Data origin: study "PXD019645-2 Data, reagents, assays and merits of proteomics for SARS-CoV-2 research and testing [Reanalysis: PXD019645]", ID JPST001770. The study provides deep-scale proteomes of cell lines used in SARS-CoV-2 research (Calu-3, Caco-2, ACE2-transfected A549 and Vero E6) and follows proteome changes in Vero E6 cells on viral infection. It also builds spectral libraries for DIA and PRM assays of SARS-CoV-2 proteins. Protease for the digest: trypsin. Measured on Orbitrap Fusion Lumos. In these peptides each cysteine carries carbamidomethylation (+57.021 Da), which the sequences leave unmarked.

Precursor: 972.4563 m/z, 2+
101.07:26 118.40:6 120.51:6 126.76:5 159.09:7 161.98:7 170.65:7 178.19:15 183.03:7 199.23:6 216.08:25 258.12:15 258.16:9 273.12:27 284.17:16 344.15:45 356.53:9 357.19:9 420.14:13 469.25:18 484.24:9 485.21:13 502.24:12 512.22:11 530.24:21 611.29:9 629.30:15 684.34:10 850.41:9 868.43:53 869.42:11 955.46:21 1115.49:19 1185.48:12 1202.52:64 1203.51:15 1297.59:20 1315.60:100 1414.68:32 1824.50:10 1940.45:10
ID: GSQAWVLSCSPSSQGQHK
Assignment confidence: 99%
Next best: nothing close
Molecular formula: C81H126N26O28S
Calculated monoisotopic mass: 1942.8956 Da
Mass error: +1.3 ppm
Matched intensity: 76%
Observed mass: 1942.898 Da
Explained peaks:
101.07 26 immonium Q
118.40 6 unknown
120.51 6 unknown
126.76 5 unknown
159.09 7 immonium W
161.98 7 unknown
170.65 7 unknown
178.19 15 unknown
183.03 7 unknown
199.23 6 unknown
216.08 25 unknown
258.12 15 internal AW
258.16 9 unknown
273.12 27 b3+
284.17 16 y2+
344.15 45 b4+
356.53 9 unknown
357.19 9 internal AWV
420.14 13 unknown
469.25 18 y4+
484.24 9 unknown
485.21 13 unknown
502.24 12 a5+
512.22 11 b5-H2O+
530.24 21 b5+
611.29 9 b6-H2O+
629.30 15 b6+
684.34 10 y6+
850.41 9 y8-H2O+
868.43 53 y8+
869.42 11 unknown
955.46 21 y9+
1115.49 19 y10+
1185.48 12 y11-NH3+
1202.52 64 y11+
1203.51 15 unknown
1297.59 20 y12-H2O+
1315.60 100 y12+
1414.68 32 y13+
1824.50 10 unknown
1940.45 10 unknown